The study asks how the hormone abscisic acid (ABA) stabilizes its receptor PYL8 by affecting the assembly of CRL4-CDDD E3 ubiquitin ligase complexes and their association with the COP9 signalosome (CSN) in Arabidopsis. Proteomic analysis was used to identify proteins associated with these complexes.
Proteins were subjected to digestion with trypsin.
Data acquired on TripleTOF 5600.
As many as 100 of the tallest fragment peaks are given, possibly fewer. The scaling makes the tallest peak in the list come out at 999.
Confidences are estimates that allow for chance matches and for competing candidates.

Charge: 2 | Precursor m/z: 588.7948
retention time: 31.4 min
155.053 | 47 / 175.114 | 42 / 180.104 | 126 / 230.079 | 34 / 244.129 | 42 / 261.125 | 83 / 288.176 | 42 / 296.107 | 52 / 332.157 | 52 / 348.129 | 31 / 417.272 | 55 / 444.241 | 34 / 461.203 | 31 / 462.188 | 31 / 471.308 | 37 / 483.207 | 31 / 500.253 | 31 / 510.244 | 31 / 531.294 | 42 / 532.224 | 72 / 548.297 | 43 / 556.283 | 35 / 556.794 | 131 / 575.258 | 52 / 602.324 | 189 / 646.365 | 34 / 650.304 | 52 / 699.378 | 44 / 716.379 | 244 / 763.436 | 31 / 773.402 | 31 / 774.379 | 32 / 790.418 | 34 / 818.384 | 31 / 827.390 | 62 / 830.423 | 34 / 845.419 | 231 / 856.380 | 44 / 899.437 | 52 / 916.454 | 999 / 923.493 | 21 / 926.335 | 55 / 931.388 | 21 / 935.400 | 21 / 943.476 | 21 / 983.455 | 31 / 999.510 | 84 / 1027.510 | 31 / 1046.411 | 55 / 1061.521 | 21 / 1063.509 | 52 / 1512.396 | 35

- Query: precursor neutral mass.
  Neutral mass: 1175.575 Da; formula: (m/z − 1.00728) × 2.

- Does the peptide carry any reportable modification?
  Yes: oxidation on M2.

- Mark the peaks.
  531.294 = y4; 602.324 = y5 +A; 716.379 = y6 +N; 845.419 = y7 +E; 916.454 = y8 +A; 1063.509 = y9 +M(+15.99); 261.125 = b2 +LM(+15.99); 461.203 = b4 +AE; 575.258 = b5 +N; 827.390 = y7-H2O; 899.437 = y8-NH3; 856.380 = b8-NH3; 556.794 = precursor-CH4SO^2

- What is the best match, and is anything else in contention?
  LM(+15.99)AENANLER, 0.99

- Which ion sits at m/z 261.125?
  The peak at m/z 261.125 is b2: the first 2 residues (LM), charge 1+.

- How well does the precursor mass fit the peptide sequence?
  Theory gives m/z 588.7875; the error is then +12.4 ppm.